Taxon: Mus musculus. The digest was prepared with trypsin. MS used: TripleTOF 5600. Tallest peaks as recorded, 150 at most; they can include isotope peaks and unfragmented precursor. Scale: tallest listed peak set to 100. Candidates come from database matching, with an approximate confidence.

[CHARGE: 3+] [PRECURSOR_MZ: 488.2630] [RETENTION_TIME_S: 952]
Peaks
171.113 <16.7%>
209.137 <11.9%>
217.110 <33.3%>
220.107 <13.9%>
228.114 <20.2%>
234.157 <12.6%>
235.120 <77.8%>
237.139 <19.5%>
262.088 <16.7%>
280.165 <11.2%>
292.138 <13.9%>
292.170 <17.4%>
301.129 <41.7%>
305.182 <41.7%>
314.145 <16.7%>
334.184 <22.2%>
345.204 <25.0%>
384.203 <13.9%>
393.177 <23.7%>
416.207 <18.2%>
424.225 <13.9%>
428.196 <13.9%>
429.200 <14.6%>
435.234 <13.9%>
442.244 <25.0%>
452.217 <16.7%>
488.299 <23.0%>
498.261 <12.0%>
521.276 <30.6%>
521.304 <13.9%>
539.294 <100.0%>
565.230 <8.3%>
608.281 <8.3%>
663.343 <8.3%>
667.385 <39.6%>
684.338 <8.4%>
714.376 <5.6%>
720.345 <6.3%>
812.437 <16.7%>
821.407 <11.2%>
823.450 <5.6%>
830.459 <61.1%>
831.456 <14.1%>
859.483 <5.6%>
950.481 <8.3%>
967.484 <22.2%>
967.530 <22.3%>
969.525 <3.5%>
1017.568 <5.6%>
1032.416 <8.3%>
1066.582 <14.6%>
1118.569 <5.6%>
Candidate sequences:
  TPTPVHYKPHGTK | 0.99
Calculated monoisotopic mass: 1461.7728 Da | Mass error: -3.9 ppm | Matched intensity: 40% | Backbone bonds with an ion: 7 of 12 | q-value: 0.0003 | Species: Mus musculus | Precursor neutral mass: 1461.767 Da | Stretches of unproven order: T1-P4, G11-K13
Fragment annotation:
mz,ion
171.113,a2
305.182,y3
424.225,y4-H2O
435.234,internal-TPVH
442.244,y4
521.276,y5-H2O
539.294,y5
667.385,y6
812.437,y7-H2O
830.459,y7
831.456,y7 isotope
950.481,y8-NH3
967.530,y8
1066.582,y9